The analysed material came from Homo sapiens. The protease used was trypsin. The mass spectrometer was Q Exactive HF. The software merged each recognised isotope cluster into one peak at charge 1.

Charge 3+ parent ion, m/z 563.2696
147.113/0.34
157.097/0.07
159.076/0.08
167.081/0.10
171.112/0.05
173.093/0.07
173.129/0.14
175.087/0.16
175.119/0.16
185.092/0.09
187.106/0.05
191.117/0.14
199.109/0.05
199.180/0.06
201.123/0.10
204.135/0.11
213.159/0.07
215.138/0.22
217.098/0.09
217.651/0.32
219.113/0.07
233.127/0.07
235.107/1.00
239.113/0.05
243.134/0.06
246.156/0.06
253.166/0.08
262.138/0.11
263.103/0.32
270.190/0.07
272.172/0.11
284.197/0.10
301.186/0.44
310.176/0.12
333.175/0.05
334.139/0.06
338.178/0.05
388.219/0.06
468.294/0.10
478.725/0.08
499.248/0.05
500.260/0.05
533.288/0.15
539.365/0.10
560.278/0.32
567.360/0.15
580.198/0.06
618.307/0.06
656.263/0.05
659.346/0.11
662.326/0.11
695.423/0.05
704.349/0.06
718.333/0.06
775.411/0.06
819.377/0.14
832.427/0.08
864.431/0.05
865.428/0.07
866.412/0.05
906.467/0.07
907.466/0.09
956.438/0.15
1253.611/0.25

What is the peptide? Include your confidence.
DFATPSLHTSDQSPGK
Estimated confidence: 0.99

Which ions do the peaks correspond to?
y(1) at 147.11; y(2) at 204.14; y(3) at 301.19; y(4) at 388.22; y(7) at 718.33; y(8) at 819.38; y(9) at 956.44; y(9)^2 at 478.73; y(12) at 1253.61; b(2) at 263.10; b(3) at 334.14; y(2)-NH3 at 187.11; y(5)-NH3 at 499.25; y(12)-H2O^2 at 618.31; y(14)-H2O^2 at 704.35; a(2) at 235.11; int PS-CO at 157.10; int PS-H2O at 167.08; int TP-CO at 171.11; int AT at 173.09; int SL-CO at 173.13; int PS at 185.09; int FA-CO at 191.12; int TP at 199.11; int SL at 201.12; int FA at 219.11; int HT at 239.11

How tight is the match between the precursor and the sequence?
Error +1.2 ppm vs. calculated m/z 563.2689.